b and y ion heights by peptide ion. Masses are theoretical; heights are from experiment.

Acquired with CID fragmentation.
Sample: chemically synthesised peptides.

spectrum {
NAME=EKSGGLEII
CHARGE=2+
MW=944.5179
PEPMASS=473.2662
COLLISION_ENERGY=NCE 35
# MZ,I(rel),Annotation
201.603,121,b4++
245.186,909,y2+
258.145,61,b2+
351.177,61,b7++
374.229,545,y3+
402.198,30,b4+
407.719,697,b8++
408.745,273,y8++
459.220,242,b5+
487.313,30,y4+
544.334,30,y5+
572.304,151,b6+
601.356,61,y6+
688.388,364,y7+
701.346,455,b7+
814.430,1000,b8+
}

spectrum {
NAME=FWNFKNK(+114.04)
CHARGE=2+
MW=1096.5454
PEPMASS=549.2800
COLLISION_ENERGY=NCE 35
# MZ,I(rel),Annotation
261.156,140,y1+
334.155,450,b2+
375.199,90,y2+
382.706,20,y5++
448.198,110,b3+
475.746,120,y6++
503.294,200,y3+
595.266,80,b4+
650.362,280,y4+
723.361,30,b5+
764.405,1000,y5+
837.404,150,b6+
950.484,30,y6+
}

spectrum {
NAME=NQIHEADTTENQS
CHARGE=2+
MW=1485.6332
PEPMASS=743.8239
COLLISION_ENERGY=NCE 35
# MZ,I(rel),Annotation
234.108,20,y2+
243.109,40,b2+
348.151,80,y3+
356.193,20,b3+
477.194,20,y4+
493.252,20,b4+
570.252,10,b10++
578.242,90,y5+
622.294,30,b5+
627.273,100,b11++
679.289,70,y6+
691.303,1000,b12++
693.331,110,b6+
794.316,40,y7+
808.358,110,b7+
865.353,20,y8+
909.406,150,b8+
994.396,20,y9+
1010.454,80,b9+
1131.455,30,y10+
1139.496,230,b10+
1244.539,30,y11+
1253.539,90,b11+
}

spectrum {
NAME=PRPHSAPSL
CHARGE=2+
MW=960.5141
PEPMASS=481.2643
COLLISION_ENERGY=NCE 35
# MZ,I(rel),Annotation
219.134,50,y2+
254.161,50,b2+
316.187,740,y3+
323.675,70,b6++
372.201,110,b7++
387.224,70,y4+
415.717,260,b8++
488.273,80,b4+
575.305,80,b5+
646.342,1000,b6+
708.367,40,y7+
830.427,20,b8+
}

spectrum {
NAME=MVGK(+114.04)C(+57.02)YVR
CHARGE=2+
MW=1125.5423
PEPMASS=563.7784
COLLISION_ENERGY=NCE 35
# MZ,I(rel),Annotation
175.119,90,y1+
231.116,110,b2+
274.187,30,y2+
288.138,40,b3+
420.213,70,y5++
427.188,20,b6++
437.251,110,y3+
448.724,1000,y6++
476.723,20,b7++
498.258,240,y7++
530.276,240,b4+
597.281,330,y4+
690.306,50,b5+
839.419,90,y5+
853.370,40,b6+
896.441,790,y6+
952.438,160,b7+
995.509,50,y7+
}

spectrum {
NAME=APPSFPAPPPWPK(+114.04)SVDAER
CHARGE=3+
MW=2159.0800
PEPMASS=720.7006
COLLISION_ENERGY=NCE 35
# MZ,I(rel),Annotation
353.182,20,b4+
375.199,50,y3+
459.736,10,y7++
490.226,40,y4+
500.250,220,b5+
508.262,1000,y8++
589.294,110,y5+
597.303,30,b6+
601.302,30,y9++
649.828,100,y10++
668.340,130,b7+
676.326,110,y6+
698.354,90,y11++
742.888,10,b13++
746.881,360,y12++
765.393,30,b8+
782.399,50,y13++
786.404,10,b14++
830.926,430,y14++
835.938,10,b15++
862.446,20,b9+
893.452,20,b16++
904.460,50,y15++
918.464,20,y7+
928.970,10,b17++
947.976,50,y16++
959.499,30,b10+
993.491,10,b18++
996.502,440,y17++
1015.517,140,y8+
1145.578,200,b11+
}

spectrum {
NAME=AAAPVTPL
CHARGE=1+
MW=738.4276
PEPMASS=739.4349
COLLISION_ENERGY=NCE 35
# MZ,I(rel),Annotation
229.155,20,y2+
330.202,70,y3+
410.240,40,b5+
511.287,1000,b6+
526.324,660,y5+
597.361,150,y6+
608.340,20,b7+
}

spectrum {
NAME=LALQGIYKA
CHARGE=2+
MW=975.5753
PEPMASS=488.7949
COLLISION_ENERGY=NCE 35
# MZ,I(rel),Annotation
185.128,90,b2+
218.150,40,y2+
247.652,10,y4++
276.163,10,y5++
298.213,50,b3+
340.192,40,y6++
381.213,1000,y3+
396.734,190,y7++
426.271,210,b4+
432.253,100,y8++
444.271,850,b8++
483.293,80,b5+
551.319,200,y5+
596.377,280,b6+
679.377,110,y6+
759.440,280,b7+
792.461,210,y7+
863.499,50,y8+
887.535,20,b8+
}

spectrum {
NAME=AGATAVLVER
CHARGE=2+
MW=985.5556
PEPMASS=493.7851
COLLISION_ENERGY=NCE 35
# MZ,I(rel),Annotation
175.119,56,y1+
200.103,146,b3+
301.151,180,b4+
304.162,393,y2+
343.713,34,y6++
372.188,494,b5+
394.237,56,y7++
403.230,719,y3+
429.756,202,y8++
458.267,79,y9++
471.256,641,b6+
516.314,910,y4+
584.340,449,b7+
615.382,1000,y5+
683.409,281,b8+
686.420,494,y6+
787.467,259,y7+
812.451,79,b9+
858.504,56,y8+
}